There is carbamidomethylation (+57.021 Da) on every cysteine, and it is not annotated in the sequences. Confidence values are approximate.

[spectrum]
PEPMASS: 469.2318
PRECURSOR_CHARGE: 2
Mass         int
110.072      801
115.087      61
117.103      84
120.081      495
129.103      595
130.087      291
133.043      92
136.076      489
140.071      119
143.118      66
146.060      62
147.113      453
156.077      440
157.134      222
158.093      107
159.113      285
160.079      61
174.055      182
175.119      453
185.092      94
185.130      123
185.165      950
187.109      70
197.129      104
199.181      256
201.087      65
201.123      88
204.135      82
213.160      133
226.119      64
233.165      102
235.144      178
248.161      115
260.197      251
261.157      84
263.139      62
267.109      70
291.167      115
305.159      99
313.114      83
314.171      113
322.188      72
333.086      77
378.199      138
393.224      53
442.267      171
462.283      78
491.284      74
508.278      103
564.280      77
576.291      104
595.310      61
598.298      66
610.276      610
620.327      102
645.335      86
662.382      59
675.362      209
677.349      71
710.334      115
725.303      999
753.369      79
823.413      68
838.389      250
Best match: VIDGCAFR
Est. probability: 99%
PTMs: only the fixed ones | Formula: C40H64N12O12S | Calculated monoisotopic mass: 936.4487 Da | Error: +0.3 ppm | Precursor neutral mass: 936.449 Da | Residues whose order the peaks leave open: G4-C5
Peak assignments: y1 +R (175.119) | y2 +F (322.188) | y3 +A (393.224) | y5 +GC (610.276) | y6 +D (725.303) | y7 +I (838.389) | b2 +VI (213.160) | y1-NH3 (158.093) | y2-NH3 (305.159) | a2 (185.165) | DGC internal (333.086) | imm. F (120.081) | imm. C(cam) (133.043)

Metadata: Organisms in this study: Spodoptera frugiperda and Trichoplusia ni. The proteins were cleaved with trypsin. The peak lists were processed by MaxQuant, which moves fragments of known charge to their 1+ m/z.